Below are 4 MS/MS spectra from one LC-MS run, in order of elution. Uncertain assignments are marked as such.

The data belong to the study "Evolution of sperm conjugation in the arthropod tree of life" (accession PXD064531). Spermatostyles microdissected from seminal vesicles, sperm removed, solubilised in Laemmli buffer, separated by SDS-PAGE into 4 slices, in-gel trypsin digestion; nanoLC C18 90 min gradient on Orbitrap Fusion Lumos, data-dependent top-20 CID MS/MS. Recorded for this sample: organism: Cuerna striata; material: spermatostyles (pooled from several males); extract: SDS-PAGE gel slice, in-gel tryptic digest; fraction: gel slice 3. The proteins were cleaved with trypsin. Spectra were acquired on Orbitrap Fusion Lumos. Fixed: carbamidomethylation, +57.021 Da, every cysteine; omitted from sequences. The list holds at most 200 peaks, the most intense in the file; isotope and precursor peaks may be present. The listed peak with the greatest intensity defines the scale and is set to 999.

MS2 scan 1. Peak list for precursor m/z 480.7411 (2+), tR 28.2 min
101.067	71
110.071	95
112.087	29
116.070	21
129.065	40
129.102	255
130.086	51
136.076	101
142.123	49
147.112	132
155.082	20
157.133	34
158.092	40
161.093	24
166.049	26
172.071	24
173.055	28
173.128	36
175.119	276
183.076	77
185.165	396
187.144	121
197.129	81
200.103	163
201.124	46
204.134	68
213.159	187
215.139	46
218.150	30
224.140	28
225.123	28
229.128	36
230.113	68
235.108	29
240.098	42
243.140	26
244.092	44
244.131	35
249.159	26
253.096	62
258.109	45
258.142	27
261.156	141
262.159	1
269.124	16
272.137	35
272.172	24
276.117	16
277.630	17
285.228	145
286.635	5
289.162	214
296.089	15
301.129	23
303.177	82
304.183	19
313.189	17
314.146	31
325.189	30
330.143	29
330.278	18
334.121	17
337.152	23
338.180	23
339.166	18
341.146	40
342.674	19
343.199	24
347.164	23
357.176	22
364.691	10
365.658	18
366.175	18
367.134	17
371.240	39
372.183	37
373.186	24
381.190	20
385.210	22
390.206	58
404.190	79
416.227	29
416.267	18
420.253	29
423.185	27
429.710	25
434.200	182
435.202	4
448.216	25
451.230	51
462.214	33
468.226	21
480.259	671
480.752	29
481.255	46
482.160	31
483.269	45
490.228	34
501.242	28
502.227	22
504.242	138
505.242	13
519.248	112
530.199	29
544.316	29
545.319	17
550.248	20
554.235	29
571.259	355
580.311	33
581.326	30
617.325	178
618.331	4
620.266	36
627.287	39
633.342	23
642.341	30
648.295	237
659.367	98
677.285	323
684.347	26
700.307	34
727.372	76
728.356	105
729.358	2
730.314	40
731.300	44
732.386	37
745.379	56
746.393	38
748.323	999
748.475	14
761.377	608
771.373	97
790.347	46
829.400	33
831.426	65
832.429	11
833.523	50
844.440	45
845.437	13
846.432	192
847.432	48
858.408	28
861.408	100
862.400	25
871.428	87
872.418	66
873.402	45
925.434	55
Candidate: VLAGTDDNR (probable)
Modifications: none | Order not shown by the fragments: T5-D6
Annotation:
  112.087 imm(R-NH3)
  158.092 y1-NH3
  175.119 y1
  185.165 a2
  213.159 b2
  230.113 int(AGT)
  272.137 y2-NH3
  289.162 y2
  330.143 y6-H2O++
  365.658 y7-H2O++
  404.190 y3
  620.266 y5
  677.285 y6
  730.314 y7-H2O
  731.300 y7-NH3
  748.323 y7
  861.408 y8
Looks chimeric with: ITQINENK (2+, m/z 480.26): y1 147.112, b2 215.139, y2 261.156, b3 343.199, y4 504.242, y5 617.325, y7 846.432

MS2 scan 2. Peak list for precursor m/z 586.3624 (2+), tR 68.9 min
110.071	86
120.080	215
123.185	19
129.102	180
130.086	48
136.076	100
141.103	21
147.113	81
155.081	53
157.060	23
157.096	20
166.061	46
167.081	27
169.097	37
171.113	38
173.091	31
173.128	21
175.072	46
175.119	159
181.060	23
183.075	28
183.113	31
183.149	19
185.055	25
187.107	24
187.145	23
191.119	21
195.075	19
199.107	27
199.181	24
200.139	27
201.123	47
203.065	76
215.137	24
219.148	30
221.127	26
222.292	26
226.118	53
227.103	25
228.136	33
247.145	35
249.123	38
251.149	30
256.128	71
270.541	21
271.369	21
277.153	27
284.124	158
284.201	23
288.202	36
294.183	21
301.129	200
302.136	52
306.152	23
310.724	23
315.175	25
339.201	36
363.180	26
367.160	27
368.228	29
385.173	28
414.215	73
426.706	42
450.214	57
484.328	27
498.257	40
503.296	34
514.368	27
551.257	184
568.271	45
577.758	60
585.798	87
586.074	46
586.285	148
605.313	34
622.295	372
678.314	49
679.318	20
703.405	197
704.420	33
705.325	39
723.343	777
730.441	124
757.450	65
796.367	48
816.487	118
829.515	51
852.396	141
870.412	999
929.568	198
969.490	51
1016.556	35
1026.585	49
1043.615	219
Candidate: KNLISITLNR (probable)
Modifications: none | Order not shown by the fragments: S5-I6, T7-N9
Annotation:
  175.119 y1
  226.118 b2-NH3
  339.201 b3-NH3
  503.296 y4
  703.405 y6
  816.487 y7
  929.568 y8
  1026.585 y9-NH3
  1043.615 y9

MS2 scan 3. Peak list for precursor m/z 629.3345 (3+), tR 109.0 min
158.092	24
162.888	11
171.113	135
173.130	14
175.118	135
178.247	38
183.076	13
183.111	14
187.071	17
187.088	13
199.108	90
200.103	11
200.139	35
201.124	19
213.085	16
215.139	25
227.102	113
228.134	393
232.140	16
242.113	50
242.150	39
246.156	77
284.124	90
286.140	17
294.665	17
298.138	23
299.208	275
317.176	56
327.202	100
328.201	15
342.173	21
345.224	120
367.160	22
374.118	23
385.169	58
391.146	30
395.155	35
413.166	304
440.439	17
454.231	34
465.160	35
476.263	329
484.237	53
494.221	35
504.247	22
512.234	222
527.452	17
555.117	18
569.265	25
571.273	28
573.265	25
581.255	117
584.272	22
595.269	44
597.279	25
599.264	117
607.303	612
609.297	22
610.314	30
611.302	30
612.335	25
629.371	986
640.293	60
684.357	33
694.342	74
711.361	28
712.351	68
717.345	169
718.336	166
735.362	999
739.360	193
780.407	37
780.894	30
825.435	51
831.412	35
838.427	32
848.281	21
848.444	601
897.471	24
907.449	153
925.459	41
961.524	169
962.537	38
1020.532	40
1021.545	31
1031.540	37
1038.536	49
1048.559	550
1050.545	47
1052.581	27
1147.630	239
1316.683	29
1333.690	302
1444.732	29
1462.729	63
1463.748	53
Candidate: no reliable match

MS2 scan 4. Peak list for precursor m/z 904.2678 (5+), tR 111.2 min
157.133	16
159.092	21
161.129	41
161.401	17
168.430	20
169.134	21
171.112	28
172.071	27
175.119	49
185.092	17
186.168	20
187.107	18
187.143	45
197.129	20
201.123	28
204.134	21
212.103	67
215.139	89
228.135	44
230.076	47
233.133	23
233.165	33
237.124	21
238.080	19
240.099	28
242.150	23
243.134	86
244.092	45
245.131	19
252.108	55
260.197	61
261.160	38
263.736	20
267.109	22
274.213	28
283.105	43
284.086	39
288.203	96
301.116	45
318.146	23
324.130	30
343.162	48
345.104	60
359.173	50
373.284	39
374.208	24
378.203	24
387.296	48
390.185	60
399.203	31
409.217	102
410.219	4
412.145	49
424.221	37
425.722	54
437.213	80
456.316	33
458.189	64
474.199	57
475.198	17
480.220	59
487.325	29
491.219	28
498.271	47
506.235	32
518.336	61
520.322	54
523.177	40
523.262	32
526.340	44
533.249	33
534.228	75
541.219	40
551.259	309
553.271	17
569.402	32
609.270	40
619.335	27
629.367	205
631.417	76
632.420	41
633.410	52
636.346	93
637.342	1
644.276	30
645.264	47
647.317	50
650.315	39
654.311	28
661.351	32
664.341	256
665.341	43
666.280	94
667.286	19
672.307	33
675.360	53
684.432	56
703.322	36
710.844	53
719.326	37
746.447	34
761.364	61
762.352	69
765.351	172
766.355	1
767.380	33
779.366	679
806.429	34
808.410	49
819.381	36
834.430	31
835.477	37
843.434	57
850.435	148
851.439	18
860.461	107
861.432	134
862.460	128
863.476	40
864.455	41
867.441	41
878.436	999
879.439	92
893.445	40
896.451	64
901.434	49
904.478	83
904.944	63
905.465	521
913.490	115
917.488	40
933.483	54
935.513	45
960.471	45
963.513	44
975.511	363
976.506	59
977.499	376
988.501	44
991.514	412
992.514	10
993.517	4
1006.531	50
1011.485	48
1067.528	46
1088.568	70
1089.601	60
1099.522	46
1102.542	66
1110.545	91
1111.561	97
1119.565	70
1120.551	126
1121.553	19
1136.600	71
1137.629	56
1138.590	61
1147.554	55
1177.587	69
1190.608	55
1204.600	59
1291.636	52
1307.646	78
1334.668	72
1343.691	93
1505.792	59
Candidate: no reliable match